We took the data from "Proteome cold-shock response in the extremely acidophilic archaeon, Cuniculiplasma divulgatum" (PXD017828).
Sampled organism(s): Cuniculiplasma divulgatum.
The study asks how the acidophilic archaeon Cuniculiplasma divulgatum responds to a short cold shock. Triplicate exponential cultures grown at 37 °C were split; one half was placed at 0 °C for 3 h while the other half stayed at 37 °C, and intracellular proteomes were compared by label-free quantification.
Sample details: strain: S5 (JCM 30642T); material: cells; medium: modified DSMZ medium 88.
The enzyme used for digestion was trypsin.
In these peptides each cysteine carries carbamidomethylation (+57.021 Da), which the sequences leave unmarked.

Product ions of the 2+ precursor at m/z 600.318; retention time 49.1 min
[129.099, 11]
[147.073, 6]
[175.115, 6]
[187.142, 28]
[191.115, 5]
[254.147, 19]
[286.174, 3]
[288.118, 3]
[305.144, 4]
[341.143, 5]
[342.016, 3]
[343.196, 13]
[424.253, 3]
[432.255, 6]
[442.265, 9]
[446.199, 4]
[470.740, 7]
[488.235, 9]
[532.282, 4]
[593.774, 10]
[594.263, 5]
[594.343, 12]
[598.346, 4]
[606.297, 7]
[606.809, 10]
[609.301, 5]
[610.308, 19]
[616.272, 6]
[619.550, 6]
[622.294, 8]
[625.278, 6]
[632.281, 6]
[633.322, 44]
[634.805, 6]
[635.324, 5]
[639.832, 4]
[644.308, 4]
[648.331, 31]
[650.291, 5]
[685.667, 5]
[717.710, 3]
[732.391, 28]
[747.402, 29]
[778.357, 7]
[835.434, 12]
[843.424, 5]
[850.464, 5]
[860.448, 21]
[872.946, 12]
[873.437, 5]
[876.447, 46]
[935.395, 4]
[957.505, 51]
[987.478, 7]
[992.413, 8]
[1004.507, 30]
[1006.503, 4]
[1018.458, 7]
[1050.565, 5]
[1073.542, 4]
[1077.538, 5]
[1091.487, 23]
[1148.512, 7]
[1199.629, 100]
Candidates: {"EIPQDLTEVR": 0.90}
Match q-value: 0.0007 | From protein: 50S ribosomal protein L3 (CPM_1570, A0A1N5W1G5) | Position in protein: 124-133 | Species: Cuniculiplasma divulgatum | Residues the ladder does not order: E1-I2, D5-R10
Interpreted peaks:
- 1199.629: precursor
- 957.505: y8
- 732.391: y6
- 860.448: y7
- 470.740: y8-NH3++
- 843.424: y7-NH3